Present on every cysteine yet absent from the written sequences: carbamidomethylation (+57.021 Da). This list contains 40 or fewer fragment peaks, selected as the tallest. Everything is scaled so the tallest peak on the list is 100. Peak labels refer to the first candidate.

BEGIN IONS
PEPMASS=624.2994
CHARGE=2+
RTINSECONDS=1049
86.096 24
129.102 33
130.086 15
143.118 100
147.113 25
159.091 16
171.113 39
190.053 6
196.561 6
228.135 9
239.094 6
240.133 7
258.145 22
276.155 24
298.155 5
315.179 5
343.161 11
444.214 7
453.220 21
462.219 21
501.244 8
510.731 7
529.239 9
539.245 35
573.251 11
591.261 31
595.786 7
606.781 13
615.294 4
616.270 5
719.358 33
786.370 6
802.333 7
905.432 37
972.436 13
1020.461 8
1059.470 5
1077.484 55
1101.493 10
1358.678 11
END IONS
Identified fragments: 147.113 (y1 +K), 276.155 (y2 +E), 462.219 (y4 +GE), 591.261 (y5 +E), 719.358 (y6 +K), 905.432 (y7 +W), 453.220 (y7^2), 1020.461 (y8 +D), 510.731 (y8^2), 1077.484 (y9 +G), 539.245 (y9^2), 595.786 (y10^2 +L), 171.113 (b2 +GL), 228.135 (b3 +G), 343.161 (b4 +D), 529.239 (b5 +W), 786.370 (b7 +KE), 972.436 (b9 +GE), 1101.493 (b10 +E), 129.102 (y1-H2O), 130.086 (y1-NH3), 258.145 (y2-H2O), 573.251 (y5-H2O), 1059.470 (y9-H2O), 143.118 (a2), 501.244 (a5), 615.294 (prec-H2O^2), 315.179 (int WK), 86.096 (immonium L/I), 159.091 (immonium W)
First choice: GLGDWKEGEEK (prob. 99%)
PTMs: none; Chemical formula: C54H82N14O20; Calculated monoisotopic mass: 1246.5830 Da; Mass error: +1.0 ppm; Explained intensity: 90%; Backbone bonds with an ion: 9 of 10; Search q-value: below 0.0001; Protein: glutamate--tRNA ligase (SMACR_05130, A0A8S8ZMM9); Protein's organism: Sordaria macrospora; Precursor neutral mass: 1246.584 Da

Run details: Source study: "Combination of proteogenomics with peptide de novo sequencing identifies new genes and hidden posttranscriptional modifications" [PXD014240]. Biological source: Sordaria macrospora. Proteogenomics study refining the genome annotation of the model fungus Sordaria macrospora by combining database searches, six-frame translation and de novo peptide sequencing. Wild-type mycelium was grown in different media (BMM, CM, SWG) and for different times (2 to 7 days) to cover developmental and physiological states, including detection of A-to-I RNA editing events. Conditions of this sample: strain: R19027 (wild type); genotype: wild type; genome: PRJNA391581; material: mycelium; time: 7 days; medium: BMM liquid medium; method: trypsin digestion, pH 8. Digestion enzyme: trypsin.